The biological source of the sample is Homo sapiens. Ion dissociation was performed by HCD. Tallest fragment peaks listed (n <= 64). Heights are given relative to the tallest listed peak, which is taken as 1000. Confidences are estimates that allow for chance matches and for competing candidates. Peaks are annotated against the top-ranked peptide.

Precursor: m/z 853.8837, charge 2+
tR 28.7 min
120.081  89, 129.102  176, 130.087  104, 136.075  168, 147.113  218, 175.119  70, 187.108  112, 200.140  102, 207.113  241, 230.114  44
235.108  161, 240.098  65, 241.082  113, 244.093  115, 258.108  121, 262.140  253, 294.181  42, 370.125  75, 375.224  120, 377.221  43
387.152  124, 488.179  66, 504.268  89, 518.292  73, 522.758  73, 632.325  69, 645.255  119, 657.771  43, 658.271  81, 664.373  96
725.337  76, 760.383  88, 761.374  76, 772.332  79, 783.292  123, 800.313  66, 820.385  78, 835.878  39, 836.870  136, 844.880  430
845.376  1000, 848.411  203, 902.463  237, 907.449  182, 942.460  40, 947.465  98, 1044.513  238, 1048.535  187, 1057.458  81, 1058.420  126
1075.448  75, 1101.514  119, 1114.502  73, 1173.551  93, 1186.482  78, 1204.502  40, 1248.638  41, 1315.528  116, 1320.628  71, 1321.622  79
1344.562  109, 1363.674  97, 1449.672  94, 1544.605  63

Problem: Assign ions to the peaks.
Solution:
  845.376 precursor-NH3 2+
  844.880 precursor-H2O 2+
  262.140 y2
  1044.513 y8
  147.113 y1
  907.449 y7
  129.102 y1-H2O
  1058.420 b8-NH3
  387.152 b3
  783.292 b6-NH3
  258.108 b2
  375.224 y3
  645.255 b5-H2O
  1315.528 b10-NH3
  241.082 b2-NH3
  130.087 y1-NH3
  1449.672 y11
  1173.551 y9
  504.268 y4
  120.081 imm(F)
  760.383 y6
  658.271 b10-NH3 2+
  1321.622 y10 isotope
  1186.482 b9-NH3
  725.337 y11 2+
  1075.448 b8
  370.125 b3-NH3
  522.758 y8 2+
  1320.628 y10
  632.325 y5
  800.313 b6
  240.098 b2-H2O
  230.114 a2
  657.771 b10-H2O 2+

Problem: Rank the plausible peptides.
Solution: QEEFEHFQQELDK
Match confidence: 99%